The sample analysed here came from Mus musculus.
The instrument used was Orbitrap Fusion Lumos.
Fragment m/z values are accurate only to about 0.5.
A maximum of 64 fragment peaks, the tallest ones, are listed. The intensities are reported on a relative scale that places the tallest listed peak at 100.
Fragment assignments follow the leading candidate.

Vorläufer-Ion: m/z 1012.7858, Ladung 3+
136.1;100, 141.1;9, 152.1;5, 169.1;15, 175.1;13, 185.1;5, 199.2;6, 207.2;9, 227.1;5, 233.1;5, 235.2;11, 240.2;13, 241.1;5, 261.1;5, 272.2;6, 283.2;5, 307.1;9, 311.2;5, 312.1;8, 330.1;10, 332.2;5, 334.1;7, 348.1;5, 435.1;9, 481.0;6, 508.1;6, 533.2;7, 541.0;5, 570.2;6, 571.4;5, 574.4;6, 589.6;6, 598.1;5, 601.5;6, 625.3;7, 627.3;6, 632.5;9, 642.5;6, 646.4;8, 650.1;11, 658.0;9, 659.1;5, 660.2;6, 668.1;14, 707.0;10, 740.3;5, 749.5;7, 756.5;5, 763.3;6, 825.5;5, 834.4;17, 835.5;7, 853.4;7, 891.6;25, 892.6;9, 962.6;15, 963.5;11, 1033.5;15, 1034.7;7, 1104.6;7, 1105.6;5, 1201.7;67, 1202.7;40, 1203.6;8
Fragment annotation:
175.1 y1 +R
152.1 y2++ +Q
574.4 y5 +ATV
834.4 y7 +PY
891.6 y8 +G
962.6 y9 +A
1033.5 y10 +A
1104.6 y11 +A
1201.7 y12 +P
601.5 y12++
235.2 b2 +YA
570.2 b5-H2O
707.0 b12-H3PO4++
763.3 b13-H3PO4++
207.2 a2
136.1 imm Y
835.5 y7 isotope
892.6 y8 isotope
963.5 y9 isotope
1034.7 y10 isotope
1105.6 y11 isotope
1202.7 y12 isotope
Possible peptides:
1. YAAS(+79.97)DS(+79.97)EPERDELLVPAAAGPYATVQR: 95%
Mods: phosphorylation on S4 and phosphorylation on S6; Chemical formula: C125H196N34O50P2; Monoisotopic mass: 3035.3315 Da; Precursor mass error: +1.3 ppm; Intensity explained: 57%; Cleavages seen: 10 of 26; Organism: Mus musculus; Order not shown by the fragments: Y1-A2, A3-V15, P21-Y22, A23-V25